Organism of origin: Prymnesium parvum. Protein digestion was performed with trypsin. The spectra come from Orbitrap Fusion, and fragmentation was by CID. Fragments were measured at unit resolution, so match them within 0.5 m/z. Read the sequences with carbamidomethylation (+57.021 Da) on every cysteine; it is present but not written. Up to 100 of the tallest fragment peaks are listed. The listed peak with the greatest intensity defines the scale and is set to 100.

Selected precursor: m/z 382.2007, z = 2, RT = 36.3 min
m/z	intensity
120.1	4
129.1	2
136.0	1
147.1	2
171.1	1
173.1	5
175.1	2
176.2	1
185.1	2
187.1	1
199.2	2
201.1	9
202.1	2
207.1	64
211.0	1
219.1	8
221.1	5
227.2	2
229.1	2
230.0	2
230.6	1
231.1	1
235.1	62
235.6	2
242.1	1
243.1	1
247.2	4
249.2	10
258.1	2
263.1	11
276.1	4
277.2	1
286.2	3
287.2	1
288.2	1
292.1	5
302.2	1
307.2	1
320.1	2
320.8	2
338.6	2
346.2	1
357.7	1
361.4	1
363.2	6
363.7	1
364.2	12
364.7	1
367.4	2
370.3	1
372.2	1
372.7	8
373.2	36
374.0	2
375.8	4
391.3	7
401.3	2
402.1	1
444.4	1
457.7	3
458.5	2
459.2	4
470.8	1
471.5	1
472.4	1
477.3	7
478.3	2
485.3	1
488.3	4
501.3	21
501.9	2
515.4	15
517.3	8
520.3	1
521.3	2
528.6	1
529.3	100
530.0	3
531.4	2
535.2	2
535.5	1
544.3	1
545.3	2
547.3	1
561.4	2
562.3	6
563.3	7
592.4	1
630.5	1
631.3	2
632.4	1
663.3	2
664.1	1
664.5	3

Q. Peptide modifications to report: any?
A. No, none.

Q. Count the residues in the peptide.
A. The peptide has 7 residues.

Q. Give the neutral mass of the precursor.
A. It is 762.387 Da, since (m/z − 1.00728) × 2 gives that value.

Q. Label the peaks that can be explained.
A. 147.1 is y(1) +K | 276.1 is y(2) +E | 529.3 is y(5) +GVP | 235.1 is b(2) +SF | 292.1 is b(3) +G | 391.3 is b(4) +V | 488.3 is b(5) +P | 258.1 is y(2)-H2O | 207.1 is a(2) | 363.2 is a(4) | 120.1 is F immonium

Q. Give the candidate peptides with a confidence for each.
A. SFGVPEK
Confidence: 99%